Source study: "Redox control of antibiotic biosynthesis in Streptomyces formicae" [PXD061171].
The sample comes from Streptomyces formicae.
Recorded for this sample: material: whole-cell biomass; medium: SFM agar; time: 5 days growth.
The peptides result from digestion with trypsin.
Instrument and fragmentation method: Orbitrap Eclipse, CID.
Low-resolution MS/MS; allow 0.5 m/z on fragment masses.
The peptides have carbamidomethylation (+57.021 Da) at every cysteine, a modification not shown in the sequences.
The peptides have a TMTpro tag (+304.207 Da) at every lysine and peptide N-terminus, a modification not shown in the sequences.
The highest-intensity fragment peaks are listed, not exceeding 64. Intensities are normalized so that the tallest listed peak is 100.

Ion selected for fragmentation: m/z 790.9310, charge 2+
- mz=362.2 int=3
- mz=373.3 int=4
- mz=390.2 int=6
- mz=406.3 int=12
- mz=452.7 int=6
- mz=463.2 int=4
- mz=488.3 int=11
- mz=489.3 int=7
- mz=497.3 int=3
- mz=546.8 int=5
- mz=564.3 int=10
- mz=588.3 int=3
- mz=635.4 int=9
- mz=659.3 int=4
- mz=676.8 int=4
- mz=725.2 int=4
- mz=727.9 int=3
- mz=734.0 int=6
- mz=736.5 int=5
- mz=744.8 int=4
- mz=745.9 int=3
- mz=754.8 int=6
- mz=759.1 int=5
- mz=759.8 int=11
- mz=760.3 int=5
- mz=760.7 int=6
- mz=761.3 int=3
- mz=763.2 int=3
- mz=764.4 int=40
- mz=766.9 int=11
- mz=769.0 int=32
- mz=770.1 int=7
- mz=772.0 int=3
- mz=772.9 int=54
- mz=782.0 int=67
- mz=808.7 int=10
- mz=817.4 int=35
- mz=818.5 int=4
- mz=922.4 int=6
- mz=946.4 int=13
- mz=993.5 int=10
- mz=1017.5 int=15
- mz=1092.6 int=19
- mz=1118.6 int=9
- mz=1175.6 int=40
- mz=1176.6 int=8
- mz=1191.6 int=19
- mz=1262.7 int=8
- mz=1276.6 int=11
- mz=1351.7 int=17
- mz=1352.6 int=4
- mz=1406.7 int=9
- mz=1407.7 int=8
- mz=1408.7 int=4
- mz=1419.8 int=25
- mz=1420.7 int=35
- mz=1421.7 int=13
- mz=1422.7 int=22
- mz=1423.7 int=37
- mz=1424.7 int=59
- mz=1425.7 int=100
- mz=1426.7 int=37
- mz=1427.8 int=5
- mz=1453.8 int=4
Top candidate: TGTAEGTAVVAGSR - confident, 99%
Modifications: only the fixed ones; Elemental formula: C59[13C]7H114N18[15N]2O24; Cleavages seen: 11 of 13; From protein: Peptidase C39-like domain-containing protein (KY5_1182c, A0A291Q361); Residues: 53-66; Neutral mass: 1579.847 Da
Fragment annotation: y4 = 390.2; y5 = 489.3; y6 = 588.3; y7 = 659.3; y9 = 817.4; y10 = 946.4; y11 = 1017.5; y12 = 1118.6; y13 = 1175.6; b1 = 406.3; b2 = 463.2; b3 = 564.3; b4 = 635.4; b5 = 764.4; b7 = 922.4; b8 = 993.5; b9 = 1092.6; b10 = 1191.6; b11 = 1262.7; b13 = 1406.7; y4-NH3 = 373.3; a5 = 736.5; p-H2O^2 = 782.0; y9 iso1 = 818.5; y13 iso1 = 1176.6; b13 iso1 = 1407.7